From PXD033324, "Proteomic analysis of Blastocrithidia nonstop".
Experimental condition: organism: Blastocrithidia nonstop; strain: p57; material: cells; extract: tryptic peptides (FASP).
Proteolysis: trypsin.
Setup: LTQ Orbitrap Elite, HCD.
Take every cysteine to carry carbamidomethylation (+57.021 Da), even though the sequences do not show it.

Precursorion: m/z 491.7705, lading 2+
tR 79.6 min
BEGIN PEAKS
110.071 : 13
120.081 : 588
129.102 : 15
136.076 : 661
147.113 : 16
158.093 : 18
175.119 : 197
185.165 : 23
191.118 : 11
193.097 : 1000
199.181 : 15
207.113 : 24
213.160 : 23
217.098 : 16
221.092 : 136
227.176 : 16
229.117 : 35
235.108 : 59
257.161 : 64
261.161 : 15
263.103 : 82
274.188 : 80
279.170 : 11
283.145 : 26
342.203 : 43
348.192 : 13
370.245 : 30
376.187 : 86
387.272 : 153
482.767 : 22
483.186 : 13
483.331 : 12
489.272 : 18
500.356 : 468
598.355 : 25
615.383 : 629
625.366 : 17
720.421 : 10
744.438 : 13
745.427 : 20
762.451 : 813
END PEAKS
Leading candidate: GYFDLLVR (confidence 0.99)
Calculated mass: 981.5284 Da
Precursor error: -2.0 ppm
Bond coverage: 6 of 7
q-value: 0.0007
Peak annotations: 120.081 Imm-F, 136.076 Imm-Y, 158.093 y1-NH3, 175.119 y1, 185.165 int LV-CO, 193.097 a2, 199.181 int LL-CO, 213.160 int LV, 221.092 b2, 227.176 int LL, 229.117 int DL, 235.108 int FD-CO, 257.161 y2-NH3, 263.103 int FD, 274.188 y2, 342.203 int DLL, 370.245 y3-NH3, 376.187 int FDL, 387.272 y3, 482.767 prec-H2O++, 483.186 b4, 483.331 y4-NH3, 489.272 int FDLL, 500.356 y4, 598.355 y5-NH3, 615.383 y5, 744.438 y6-H2O, 745.427 y6-NH3, 762.451 y6